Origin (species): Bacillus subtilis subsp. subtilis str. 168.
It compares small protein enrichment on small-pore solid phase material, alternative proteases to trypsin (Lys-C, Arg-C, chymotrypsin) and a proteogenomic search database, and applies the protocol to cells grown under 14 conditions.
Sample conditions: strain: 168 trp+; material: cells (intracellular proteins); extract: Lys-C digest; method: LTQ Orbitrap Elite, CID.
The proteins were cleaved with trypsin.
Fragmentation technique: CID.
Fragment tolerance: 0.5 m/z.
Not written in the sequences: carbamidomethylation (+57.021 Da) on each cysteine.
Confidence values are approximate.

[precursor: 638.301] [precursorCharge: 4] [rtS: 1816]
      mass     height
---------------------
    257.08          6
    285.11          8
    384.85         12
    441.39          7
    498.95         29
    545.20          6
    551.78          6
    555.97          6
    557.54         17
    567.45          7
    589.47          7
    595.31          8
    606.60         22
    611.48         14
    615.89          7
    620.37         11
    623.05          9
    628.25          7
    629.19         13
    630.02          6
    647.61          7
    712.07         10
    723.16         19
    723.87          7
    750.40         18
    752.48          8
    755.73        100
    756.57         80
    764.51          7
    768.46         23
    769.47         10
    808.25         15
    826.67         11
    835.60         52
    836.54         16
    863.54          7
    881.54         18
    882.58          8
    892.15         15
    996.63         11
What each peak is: {"y5": 589.47, "y6": 752.48, "y8": 996.63, "y8++": 498.95, "y9++": 567.45, "y10++": 647.61, "y11++": 712.07, "y12++": 755.73, "y13++": 835.60, "y13+++": 557.54, "y14++": 892.15, "y14+++": 595.31, "y17+++": 723.16, "b2": 285.11, "b6": 768.46, "b6++": 384.85, "b7": 881.54, "b10++": 629.19, "b7-H2O": 863.54, "b10-H2O++": 620.37, "a5": 611.48, "b6-H2O or y18-H2O+++": 750.40, "b13++ or y13-H2O++": 826.67, "b6 isotope": 769.47}
Assignment: [Delta:H(2)C(2)]-EEVRVEICSECHPFYTGRQK (confidence 0.70)
Measured neutral mass: 2549.175 Da